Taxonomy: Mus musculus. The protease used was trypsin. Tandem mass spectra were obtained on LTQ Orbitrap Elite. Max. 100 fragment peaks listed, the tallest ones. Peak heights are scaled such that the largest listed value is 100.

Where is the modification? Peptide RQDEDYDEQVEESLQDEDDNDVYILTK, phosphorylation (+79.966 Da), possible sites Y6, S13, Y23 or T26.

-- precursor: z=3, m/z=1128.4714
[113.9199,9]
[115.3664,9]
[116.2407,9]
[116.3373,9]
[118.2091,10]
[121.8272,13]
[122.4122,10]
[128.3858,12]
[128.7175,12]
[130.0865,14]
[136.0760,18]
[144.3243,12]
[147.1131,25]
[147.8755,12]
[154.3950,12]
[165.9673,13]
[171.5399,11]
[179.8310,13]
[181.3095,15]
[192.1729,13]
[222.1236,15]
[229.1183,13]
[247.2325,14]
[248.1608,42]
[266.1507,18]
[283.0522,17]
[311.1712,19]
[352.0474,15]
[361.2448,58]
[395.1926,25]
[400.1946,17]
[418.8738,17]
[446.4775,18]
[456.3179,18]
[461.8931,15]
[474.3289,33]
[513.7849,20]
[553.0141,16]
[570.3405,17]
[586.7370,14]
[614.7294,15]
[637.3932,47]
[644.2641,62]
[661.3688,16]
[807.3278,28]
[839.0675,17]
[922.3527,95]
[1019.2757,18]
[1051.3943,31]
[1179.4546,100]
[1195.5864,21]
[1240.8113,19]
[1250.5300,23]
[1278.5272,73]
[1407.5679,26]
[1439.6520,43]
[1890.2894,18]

The modified residue is S13: RQDEDYDEQVEES(+79.97)LQDEDDNDVYILTK. S13 accounts for b7 at 922.3527, b9 at 1179.4546 and b10 at 1278.5272, which Y6 cannot do. Agreement with y5 at 637.3932, y10 at 1195.5864 and y12 at 1439.6520 is found for S13 but not for Y23. y3 at 361.2448, y5 at 637.3932 and y12 at 1439.6520 will fit S13 but will not fit T26.

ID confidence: 99%
Fragment annotation: b9 = 1179.45; b7 = 922.35; b10 = 1278.53; b5 = 644.26; y3 = 361.24; y5 = 637.39; y12 = 1439.65; y2 = 248.16; y4 = 474.33; b8 = 1051.39; b6 = 807.33; b11 = 1407.57; y1 = 147.11; a10 = 1250.53; y10 = 1195.59; y4-H2O = 456.32; immonium Y = 136.08; b3 = 400.19; y1-NH3 = 130.09; int(VE) = 229.12